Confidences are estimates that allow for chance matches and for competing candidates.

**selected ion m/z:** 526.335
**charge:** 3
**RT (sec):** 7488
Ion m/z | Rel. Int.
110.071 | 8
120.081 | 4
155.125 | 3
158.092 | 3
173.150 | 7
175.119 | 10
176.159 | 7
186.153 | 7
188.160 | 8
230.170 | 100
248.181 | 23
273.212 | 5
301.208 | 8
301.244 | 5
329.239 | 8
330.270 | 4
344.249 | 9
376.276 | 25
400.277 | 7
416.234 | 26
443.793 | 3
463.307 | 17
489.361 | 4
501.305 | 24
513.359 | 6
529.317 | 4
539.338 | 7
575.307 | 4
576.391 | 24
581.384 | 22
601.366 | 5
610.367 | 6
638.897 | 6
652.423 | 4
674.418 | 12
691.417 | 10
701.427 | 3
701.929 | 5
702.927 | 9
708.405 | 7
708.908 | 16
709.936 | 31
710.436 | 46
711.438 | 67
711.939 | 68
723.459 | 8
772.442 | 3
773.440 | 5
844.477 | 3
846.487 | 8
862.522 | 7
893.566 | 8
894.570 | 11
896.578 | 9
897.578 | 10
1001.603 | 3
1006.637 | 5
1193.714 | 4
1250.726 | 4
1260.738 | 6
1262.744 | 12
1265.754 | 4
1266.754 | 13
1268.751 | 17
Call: [TMT6plex]-ADLK[TMT6plex]DLSK[TMT6plex] (confidence 99%)
Mods: a TMT 6/10/11-plex tag on the N-terminus, a TMT 6/10/11-plex tag on K4 and a TMT 6/10/11-plex tag on K8; Chemical formula: C62[13C]12H128N13[15N]3O20; Theoretical neutral mass: 1575.9804 Da; Explained intensity: 34%; Bonds covered: 7 of 7; Protein match: Nebulin (Neb, A0A571BF58); Protein positions: 1049-1056; Measured neutral mass: 1575.983 Da; Order taken from the database: none
Labelled peaks:
tag ion 230.170
b2 416.234
y1 376.276
b5++ 501.305
y3 576.391
y6++ 581.384
y2 463.307
y4 691.417
b1 301.208
y7++ 638.897
a1 273.212
b7++ 601.366
b3 529.317
b5 1001.603
b4++ 443.793

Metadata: The biological source of the sample is Mus musculus. Sample details: strain: C57BL/6 background; material: tibialis anterior muscle; health: mixed: healthy and Duchenne muscular dystrophy models; time: 16 weeks of age; multiplexed genotypes: wild type, mdx, mdx52 (3 mice each). The peptides result from digestion with trypsin. Instrument: Q Exactive; fragmentation: HCD.